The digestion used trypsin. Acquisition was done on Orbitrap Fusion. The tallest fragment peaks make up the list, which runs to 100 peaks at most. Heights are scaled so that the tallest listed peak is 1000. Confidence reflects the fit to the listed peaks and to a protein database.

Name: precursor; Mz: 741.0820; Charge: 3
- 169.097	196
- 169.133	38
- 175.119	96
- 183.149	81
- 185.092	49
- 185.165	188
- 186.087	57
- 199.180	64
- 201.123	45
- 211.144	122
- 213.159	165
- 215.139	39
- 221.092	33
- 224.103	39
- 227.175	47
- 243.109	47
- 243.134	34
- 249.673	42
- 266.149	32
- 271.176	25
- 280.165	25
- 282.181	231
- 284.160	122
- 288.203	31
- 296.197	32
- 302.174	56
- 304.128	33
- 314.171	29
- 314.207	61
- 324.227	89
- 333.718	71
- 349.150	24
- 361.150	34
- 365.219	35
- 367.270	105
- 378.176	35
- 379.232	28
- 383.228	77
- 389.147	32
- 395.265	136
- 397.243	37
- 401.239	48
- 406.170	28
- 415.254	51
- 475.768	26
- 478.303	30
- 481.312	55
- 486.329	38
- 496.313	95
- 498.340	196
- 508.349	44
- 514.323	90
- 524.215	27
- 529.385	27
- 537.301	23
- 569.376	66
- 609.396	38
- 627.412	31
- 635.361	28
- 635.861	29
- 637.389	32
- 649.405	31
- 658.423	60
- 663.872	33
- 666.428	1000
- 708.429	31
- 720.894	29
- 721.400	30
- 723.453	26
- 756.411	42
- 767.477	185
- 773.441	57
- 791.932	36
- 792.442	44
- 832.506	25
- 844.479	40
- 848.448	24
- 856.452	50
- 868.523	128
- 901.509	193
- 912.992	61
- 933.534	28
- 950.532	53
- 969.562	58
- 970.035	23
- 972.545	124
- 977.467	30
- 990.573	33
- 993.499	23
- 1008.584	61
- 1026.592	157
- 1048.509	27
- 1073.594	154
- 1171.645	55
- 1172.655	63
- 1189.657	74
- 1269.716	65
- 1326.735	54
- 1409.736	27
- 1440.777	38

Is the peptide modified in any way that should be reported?
No, there is none to report.

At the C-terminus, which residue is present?
R = arginine.

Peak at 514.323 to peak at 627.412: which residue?
The observed gap, 113.089, agrees with the residue mass of leucine or isoleucine (L/I), 113.084.

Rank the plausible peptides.
VLTSLIGQGYYGTTTPAPILR
Assignment confidence: very high, 99%
Close rivals: none close

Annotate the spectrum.
175.119 y1 | 288.203 y2 | 498.340 y4 | 249.673 y4++ | 569.376 y5 | 666.428 y6 | 333.718 y6++ | 767.477 y7 | 868.523 y8 | 1026.592 y10 | 1189.657 y11 | 1409.736 y13 | 213.159 b2 | 314.207 b3 | 401.239 b4 | 514.323 b5 | 627.412 b6 | 271.176 y2-NH3 | 481.312 y4-NH3 | 649.405 y6-NH3 | 1008.584 y10-H2O | 1171.645 y11-H2O | 296.197 b3-H2O | 383.228 b4-H2O | 496.313 b5-H2O | 609.396 b6-H2O | 185.165 a2 | 486.329 a5 | 169.097 internal PA | 183.149 internal PI-CO | 186.087 internal GQ | 199.180 internal LI-CO | 201.123 internal SL | 211.144 internal PI | 215.139 internal LT | 221.092 internal GY | 227.175 internal LI | 243.109 internal GQG | 266.149 internal PAP | 282.181 internal API | 324.227 internal PIL | 349.150 internal QGY | 379.232 internal PAPI | 395.265 internal APIL | 406.170 internal GQGY | 415.254 internal LTSL | 1172.655 y11-H2O 13C

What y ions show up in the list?
y1, y2, y4, y5, y6, y7, y8, y10, y11 and y13.

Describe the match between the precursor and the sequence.
Referenced to the computed m/z of 741.0791, the error is +3.9 ppm.

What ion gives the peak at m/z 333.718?
That's y6++ at m/z 333.718, in other words the last 6 residues (PAPILR), charge 2+.

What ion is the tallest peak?
The m/z 666.428 peak is y6, meaning the last 6 residues (PAPILR), charge 1+.